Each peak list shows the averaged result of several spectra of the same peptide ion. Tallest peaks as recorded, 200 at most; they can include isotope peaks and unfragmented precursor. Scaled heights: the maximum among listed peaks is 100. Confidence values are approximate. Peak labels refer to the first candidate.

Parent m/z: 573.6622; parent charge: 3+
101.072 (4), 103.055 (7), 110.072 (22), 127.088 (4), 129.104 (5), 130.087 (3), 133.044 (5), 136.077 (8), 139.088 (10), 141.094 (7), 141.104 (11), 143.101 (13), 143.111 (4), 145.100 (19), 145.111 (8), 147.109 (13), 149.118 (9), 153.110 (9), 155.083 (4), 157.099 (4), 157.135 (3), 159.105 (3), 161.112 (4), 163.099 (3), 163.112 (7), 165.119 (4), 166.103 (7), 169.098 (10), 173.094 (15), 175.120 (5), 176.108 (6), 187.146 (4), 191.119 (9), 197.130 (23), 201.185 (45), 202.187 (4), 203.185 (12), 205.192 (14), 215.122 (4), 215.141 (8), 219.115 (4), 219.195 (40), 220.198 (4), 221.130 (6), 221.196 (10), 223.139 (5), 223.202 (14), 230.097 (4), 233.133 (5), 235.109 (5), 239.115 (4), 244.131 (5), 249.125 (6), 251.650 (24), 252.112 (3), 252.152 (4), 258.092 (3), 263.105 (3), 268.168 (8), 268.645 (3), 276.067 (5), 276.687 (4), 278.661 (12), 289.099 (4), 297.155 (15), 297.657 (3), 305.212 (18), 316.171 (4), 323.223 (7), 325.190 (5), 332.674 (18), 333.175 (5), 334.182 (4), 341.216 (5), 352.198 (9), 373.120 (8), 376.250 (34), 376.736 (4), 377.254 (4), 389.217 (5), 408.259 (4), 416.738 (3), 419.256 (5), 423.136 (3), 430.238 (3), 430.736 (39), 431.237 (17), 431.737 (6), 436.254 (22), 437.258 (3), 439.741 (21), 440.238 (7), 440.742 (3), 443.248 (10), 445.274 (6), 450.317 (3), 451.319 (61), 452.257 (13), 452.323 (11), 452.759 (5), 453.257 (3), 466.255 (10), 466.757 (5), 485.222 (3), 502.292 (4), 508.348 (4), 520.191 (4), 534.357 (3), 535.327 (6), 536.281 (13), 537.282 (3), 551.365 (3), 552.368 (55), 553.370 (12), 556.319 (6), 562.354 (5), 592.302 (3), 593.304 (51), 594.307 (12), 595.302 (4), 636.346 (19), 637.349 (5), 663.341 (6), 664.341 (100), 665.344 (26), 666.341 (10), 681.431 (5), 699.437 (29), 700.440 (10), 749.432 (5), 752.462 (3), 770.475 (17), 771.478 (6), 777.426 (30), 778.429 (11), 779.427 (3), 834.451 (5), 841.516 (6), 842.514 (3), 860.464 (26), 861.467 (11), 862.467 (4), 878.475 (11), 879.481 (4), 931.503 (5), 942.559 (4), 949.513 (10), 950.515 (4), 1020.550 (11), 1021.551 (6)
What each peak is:
133.044 → immonium C(cam)
244.131 → int. TAA
276.687 → y2^2
289.099 → int. C[Carbamidomethyl]GA
305.212 → cleaved tag
341.216 → y3-H2O^2
376.250 → b1
376.736 → y4-H2O^2
377.254 → b1 isotope
451.319 → y1
452.323 → y1 isotope
534.357 → y2-H2O
536.281 → b2
537.282 → b2 isotope
552.368 → y2
553.370 → y2 isotope
593.304 → b3
594.307 → b3 isotope
595.302 → b3 2nd isotope
636.346 → a4
637.349 → a4 isotope
664.341 → b4
665.344 → b4 isotope
666.341 → b4 2nd isotope
681.431 → y3-H2O
699.437 → y3
700.440 → y3 isotope
749.432 → a5
752.462 → y4-H2O
770.475 → y4
771.478 → y4 isotope
777.426 → b5
778.429 → b5 isotope
779.427 → b5 2nd isotope
841.516 → y5
842.514 → y5 isotope
860.464 → b6-H2O
861.467 → b6-H2O isotope
862.467 → b6-H2O 2nd isotope
878.475 → b6
879.481 → b6 isotope
931.503 → b7-H2O
942.559 → y6
949.513 → b7
950.515 → b7 isotope
1020.550 → b8
1021.551 → b8 isotope
Peptide call: [iTRAQ8plex]-AC[Carbamidomethyl]GALTAAFTK[iTRAQ8plex]
Probability correct: 0.99
Molecular formula: C62[13C]14H127N19[15N]2O21S; Monoisotopic mass: 1717.9647 Da; Intensity explained: 45%; Cleavages seen: 10 of 10; Taxon: Escherichia coli

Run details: The biological material was derived from Escherichia coli. Fragmentation: HCD.